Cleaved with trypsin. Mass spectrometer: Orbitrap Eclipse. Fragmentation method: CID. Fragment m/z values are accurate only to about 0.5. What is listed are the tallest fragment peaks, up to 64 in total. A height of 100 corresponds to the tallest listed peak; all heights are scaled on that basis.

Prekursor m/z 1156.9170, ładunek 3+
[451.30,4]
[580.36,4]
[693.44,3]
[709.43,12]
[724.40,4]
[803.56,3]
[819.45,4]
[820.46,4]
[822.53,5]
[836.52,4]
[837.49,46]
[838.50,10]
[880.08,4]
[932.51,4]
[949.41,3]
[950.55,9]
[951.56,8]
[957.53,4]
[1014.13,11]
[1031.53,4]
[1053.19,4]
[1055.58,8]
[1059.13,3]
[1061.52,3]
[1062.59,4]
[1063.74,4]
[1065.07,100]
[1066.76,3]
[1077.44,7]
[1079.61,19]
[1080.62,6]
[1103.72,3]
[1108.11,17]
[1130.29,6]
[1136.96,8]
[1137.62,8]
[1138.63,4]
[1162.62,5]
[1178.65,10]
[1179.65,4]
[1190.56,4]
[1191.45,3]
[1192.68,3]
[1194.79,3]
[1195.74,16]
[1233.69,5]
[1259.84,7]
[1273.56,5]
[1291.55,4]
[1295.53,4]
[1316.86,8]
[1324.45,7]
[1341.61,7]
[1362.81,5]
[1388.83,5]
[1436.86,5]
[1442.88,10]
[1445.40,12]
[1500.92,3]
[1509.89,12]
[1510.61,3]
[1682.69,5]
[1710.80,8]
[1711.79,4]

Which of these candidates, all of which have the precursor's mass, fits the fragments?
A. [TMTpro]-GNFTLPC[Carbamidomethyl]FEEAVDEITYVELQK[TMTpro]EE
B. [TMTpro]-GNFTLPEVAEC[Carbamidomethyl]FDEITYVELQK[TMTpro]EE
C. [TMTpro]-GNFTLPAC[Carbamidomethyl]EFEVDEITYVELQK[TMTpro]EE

Pick B, [TMTpro]-GNFTLPEVAEC[Carbamidomethyl]FDEITYVELQK[TMTpro]EE. Tally of matched b and y ions: 9 for A, 13 for B and 10 for C.

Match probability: 90%
Also possible: [TMTpro]-GNFTLPEVAEC[Carbamidomethyl]FDEITYVEQLK[TMTpro]EE - 10%
Identified fragments under the best match: {"709.43": "y3+", "724.40": "b4+", "837.49": "y4+ or b5+", "932.51": "y5-H2O+", "950.55": "y5+", "957.53": "b14++", "1014.13": "b15++", "1055.58": "b16-H2O++", "1061.52": "y6-H2O+", "1062.59": "y6-NH3+", "1079.61": "y6+", "1080.62": "y6+ iso1", "1162.62": "b8+", "1178.65": "y7+", "1179.65": "y7+ iso1", "1195.74": "b18++", "1233.69": "b9+", "1362.81": "b10+", "1442.88": "y9+"}